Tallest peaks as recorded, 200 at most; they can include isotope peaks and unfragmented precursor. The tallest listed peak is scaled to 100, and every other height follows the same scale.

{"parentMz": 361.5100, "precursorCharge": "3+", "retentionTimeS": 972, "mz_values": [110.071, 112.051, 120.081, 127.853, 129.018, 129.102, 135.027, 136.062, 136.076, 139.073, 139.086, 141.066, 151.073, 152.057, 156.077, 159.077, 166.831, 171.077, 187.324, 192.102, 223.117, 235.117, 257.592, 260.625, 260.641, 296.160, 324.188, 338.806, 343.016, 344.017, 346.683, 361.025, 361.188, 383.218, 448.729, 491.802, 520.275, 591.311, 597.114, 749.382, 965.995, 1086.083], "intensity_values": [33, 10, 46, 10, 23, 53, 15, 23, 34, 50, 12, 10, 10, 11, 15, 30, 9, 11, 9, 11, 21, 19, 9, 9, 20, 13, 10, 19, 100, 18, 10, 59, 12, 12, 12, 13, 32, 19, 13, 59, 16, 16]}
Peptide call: DAFGTAHRAH 99%
Modified residues: none
Calculated monoisotopic mass: 1081.5053 Da
Matched intensity: 32%
Neutral mass: 1081.508 Da
Residues whose order the peaks leave open: D1-A2, R8-A9
Explained peaks: 110.071 H immonium; 120.081 F immonium; 156.077 y1; 159.077 a2; 260.641 y4^2; 296.160 y5^2; 346.683 y6^2; 383.218 y3; 448.729 y8^2; 520.275 y4; 591.311 y5; 749.382 y7

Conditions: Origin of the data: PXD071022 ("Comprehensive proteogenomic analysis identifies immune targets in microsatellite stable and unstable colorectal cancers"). In terms of species, the sample is from Homo sapiens. HLA class I immunopeptidomics of primary colorectal tumours was combined with matched RNA-seq. The aim was to find tumour-associated and aberrantly expressed tumour-specific antigens, and to test whether microsatellite-stable tumours are antigen poor compared with microsatellite-unstable ones. Each tumour gave one immunoprecipitation, injected twice. Recorded for this sample: material: primary tumor tissue (colon); clinical group: mucinous adenocarcinoma; extract: HLA class I peptides (W6/32 immunoprecipitation). Keep in mind that nobody digested this sample with a protease before measuring it. The mass spectrometer was Orbitrap Ascend.